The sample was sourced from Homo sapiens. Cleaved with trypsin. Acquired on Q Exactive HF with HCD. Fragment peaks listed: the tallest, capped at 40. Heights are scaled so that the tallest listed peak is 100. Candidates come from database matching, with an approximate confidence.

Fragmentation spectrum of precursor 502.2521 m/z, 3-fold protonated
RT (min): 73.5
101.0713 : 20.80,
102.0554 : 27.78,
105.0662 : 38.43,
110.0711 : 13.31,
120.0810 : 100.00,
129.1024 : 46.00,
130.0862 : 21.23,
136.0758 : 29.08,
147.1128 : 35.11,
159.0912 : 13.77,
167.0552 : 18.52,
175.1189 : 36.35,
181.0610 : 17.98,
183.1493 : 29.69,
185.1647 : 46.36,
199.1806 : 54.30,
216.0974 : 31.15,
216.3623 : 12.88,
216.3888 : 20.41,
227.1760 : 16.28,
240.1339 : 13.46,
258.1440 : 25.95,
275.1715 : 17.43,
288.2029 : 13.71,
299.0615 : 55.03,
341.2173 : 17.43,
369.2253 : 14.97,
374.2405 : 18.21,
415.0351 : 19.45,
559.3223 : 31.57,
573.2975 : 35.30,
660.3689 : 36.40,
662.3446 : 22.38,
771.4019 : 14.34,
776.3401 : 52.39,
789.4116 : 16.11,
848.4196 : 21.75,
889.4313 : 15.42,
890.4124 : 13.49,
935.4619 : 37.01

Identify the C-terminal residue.
Arginine (R)

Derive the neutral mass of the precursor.
Neutral mass: 1503.734 Da; formula: (m/z − 1.00728) × 3.

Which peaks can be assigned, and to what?
m/z 935.4619: y7
m/z 175.1189: y1
m/z 573.2975: y9++
m/z 216.0974: b2
m/z 102.0554: imm. E
m/z 662.3446: y5
m/z 848.4196: y6
m/z 101.0713: imm. Q
m/z 159.0912: imm. W

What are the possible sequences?
SQGSPLSWEETKR
Chance of being right: 99%

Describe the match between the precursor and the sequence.
Calculated m/z: 502.2512; error: +1.8 ppm.

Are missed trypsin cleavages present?
Missed after K12; count 1.